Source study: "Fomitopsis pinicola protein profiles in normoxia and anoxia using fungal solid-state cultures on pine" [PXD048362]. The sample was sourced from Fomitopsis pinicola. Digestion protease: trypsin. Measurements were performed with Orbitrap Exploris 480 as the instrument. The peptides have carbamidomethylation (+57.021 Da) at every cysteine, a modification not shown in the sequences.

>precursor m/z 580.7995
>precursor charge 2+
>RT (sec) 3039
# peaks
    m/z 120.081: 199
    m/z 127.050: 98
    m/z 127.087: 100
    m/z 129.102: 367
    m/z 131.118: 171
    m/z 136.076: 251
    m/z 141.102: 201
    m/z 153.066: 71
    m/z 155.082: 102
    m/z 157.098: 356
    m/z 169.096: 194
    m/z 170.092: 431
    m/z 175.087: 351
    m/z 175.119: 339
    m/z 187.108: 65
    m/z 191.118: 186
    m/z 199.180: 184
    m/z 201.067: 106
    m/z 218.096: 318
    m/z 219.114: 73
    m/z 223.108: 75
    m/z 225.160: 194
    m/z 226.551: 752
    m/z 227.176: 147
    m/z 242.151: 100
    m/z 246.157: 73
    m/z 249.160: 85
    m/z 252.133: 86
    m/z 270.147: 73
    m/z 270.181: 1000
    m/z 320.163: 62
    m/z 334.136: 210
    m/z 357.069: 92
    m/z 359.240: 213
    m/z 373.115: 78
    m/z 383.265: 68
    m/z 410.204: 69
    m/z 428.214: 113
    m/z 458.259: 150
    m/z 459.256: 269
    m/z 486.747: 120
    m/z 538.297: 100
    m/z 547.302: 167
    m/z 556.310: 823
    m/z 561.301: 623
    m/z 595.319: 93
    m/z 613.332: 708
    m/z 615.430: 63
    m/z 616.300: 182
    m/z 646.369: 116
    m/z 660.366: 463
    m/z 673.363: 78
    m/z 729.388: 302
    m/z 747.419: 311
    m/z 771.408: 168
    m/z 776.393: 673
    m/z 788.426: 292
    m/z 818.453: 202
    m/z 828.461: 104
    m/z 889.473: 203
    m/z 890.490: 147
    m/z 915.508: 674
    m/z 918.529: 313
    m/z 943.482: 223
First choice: NMPATVMAAVR
How sure: fairly high
Theoretical neutral mass: 1159.5842 Da
Protein: dihydroxy-acid dehydratase (FOMPIDRAFT_1021759, S8EMA7)
Protein positions: 147-157
Measured neutral mass: 1159.584 Da
Assigned peaks: 175.119 = y1+, 218.096 = a2+, 458.259 = y9++, 547.302 = y5+, 646.369 = y6+, 747.419 = y7+, 818.453 = y8+, 915.508 = y9+